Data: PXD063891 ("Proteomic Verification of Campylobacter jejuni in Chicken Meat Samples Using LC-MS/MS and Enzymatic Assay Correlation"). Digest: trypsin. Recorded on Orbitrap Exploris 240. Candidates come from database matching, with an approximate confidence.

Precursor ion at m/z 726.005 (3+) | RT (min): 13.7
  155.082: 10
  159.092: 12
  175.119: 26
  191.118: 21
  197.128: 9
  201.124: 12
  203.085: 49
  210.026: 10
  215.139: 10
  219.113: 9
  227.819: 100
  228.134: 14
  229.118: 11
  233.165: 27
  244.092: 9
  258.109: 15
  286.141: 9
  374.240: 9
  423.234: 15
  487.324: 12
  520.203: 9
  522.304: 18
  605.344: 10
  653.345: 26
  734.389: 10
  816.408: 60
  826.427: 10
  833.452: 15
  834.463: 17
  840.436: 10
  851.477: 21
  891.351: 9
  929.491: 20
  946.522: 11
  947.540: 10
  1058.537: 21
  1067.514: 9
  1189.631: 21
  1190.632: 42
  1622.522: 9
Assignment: AFGEDAADGGVQEIYMVFTR - very high, 99%
PTMs: none; Elemental formula: C96H142N24O32S; Calculated mass: 2174.9943 Da; Matched intensity: 35%; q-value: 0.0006; Neutral mass: 2174.993 Da; Order not shown by the fragments: A1-F2, G3-D5, A6-G10, V11-Q12, F18-T19
Peak identities: {"175.119": "y1", "191.118": "a2", "219.113": "b2", "244.092": "ADG internal", "258.109": "DAA internal", "423.234": "y3", "520.203": "b5", "522.304": "y4", "653.345": "y5", "816.408": "y6", "891.351": "b10", "929.491": "y7", "1058.537": "y8"}